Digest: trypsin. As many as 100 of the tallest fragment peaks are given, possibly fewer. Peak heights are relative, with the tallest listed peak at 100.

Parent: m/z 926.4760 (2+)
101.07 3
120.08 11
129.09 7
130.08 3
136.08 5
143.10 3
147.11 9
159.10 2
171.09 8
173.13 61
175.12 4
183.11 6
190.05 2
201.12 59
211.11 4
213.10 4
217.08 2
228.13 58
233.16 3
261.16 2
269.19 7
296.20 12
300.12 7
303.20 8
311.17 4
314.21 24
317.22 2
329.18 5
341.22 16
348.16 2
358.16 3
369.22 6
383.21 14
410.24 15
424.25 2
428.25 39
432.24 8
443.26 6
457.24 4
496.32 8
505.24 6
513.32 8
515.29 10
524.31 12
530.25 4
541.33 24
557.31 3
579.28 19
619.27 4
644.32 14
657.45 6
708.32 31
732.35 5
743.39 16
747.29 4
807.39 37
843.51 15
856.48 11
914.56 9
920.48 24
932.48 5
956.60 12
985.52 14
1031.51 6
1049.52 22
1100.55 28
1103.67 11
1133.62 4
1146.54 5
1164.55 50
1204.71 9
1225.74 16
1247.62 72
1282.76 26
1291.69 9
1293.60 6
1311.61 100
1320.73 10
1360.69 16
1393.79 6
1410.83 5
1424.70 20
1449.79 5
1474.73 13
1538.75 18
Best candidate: SILNIFDEIVEM(ox)EGVK (confident)
Precursor mass error: +2.1 ppm
Matched intensity: 76%
Bond coverage: 13 of 15
Fragment matches:
120.08 Imm-F
130.08 y1-NH3+
147.11 y1+
173.13 a2+
183.11 b2-H2O+
201.12 b2+
228.13 int LN
233.16 int IF-CO
261.16 int IF
296.20 b3-H2O+
303.20 y3+
314.21 b3+
341.22 int ILN
358.16 int DEI
410.24 b4-H2O+
428.25 b4+
432.24 y4+
515.29 y5-CH4SO+
524.31 b5-NH3+
541.33 b5+
579.28 y5+
644.32 y6-CH4SO+
708.32 y6+
743.39 y7-CH4SO+
807.39 y7+
856.48 y8-CH4SO+
920.48 y8+
932.48 b8+
985.52 y9-CH4SO+
1031.51 y9-H2O+
1049.52 y9+
1100.55 y10-CH4SO+
1146.54 y10-H2O+
1164.55 y10+
1247.62 y11-CH4SO+
1293.60 y11-H2O+
1311.61 y11+
1360.69 y12-CH4SO+
1424.70 y12+
1474.73 y13-CH4SO+
1538.75 y13+